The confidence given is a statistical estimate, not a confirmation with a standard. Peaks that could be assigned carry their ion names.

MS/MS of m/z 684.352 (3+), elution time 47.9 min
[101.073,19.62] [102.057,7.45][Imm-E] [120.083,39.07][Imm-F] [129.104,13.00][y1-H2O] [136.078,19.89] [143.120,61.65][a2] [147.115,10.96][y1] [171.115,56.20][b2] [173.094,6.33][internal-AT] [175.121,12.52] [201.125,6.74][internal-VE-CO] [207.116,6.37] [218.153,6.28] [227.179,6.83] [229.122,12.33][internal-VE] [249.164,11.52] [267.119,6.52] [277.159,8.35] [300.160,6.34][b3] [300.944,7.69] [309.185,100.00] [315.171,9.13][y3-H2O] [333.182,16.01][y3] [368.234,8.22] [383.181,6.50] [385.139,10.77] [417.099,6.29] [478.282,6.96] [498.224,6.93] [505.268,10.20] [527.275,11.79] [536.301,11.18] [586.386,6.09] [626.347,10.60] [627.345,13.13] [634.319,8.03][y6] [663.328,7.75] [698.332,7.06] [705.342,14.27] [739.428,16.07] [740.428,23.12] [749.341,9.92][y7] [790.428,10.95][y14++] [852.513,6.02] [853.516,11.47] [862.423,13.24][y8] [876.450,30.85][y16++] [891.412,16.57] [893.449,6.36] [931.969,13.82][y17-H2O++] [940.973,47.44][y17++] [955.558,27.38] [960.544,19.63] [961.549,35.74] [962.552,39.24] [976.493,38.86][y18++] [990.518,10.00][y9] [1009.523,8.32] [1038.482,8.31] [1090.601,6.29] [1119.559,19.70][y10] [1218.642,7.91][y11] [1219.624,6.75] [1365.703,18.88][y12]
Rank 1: VAEGDTIFVEKLDATEGEK
Confidence: high
Mods: none
Calculated monoisotopic mass: 2050.0106 Da
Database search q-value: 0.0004
From protein: Large ribosomal subunit protein bL21 (rplU, A0AB35FWM7)
Protein positions: 15-33
Taxon: Leuconostoc gelidum
Measured neutral mass: 2050.034 Da
Residues the ladder does not order: G4-D5, T6-I7, A14-E16, G17-E18
Likely also present: VDADLIIVGAHSR (2+), giving 175.121 [y1], 527.275 [y5], 626.347 [y6], 627.345 [b6], 739.428 [y7], 740.428 [b7], 852.513 [y8]

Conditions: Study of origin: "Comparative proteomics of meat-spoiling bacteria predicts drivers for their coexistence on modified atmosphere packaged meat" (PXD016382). Sample conditions: material: bacterial cells; medium: meat simulation medium; time: exponential growth phase. Protein digestion was performed with trypsin. Note that the data were acquired on Q Exactive HF-X with HCD fragmentation.